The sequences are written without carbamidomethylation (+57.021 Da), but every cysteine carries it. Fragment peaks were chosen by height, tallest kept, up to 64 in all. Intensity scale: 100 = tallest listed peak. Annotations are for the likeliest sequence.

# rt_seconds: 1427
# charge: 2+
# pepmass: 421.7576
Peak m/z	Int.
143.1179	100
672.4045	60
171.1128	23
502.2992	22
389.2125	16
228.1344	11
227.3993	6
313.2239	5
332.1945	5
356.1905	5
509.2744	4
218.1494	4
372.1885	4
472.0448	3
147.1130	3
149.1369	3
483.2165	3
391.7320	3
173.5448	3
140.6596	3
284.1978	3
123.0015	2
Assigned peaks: a2 at 143.1179, y7 at 672.4045, b2 at 171.1128, y5 at 502.2992, y4 at 389.2125, b3 at 228.1344, y3 at 332.1945, LGNA internal at 356.1905, y2 at 218.1494, y4-NH3 at 372.1885, y1 at 147.1130, GLL internal at 284.1978
Best match: AVGLLGNAK (prob. 99%)
Calculated monoisotopic mass: 841.5022 Da
Mass error: -1.8 ppm
Share of listed intensity explained: 88%
Protein match: D-2-hydroxyglutarate dehydrogenase (ydiJ, P77748)
Organism: Escherichia coli
Measured neutral mass: 841.501 Da
Order not fixed by the main ion series: A1-V2

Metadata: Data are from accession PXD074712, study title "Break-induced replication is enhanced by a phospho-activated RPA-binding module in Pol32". Organisms in this study: Escherichia coli and Saccharomyces cerevisiae. Conditions of this sample: material: recombinant Trx-Pol32 RBM (aa 248-264) fusion protein expressed in E. coli; treatment: in vitro kinase reaction with TAP-tagged Cka2. Protein cleavage by trypsin. MS2 spectra: HCD, acquired on Orbitrap Exploris 480.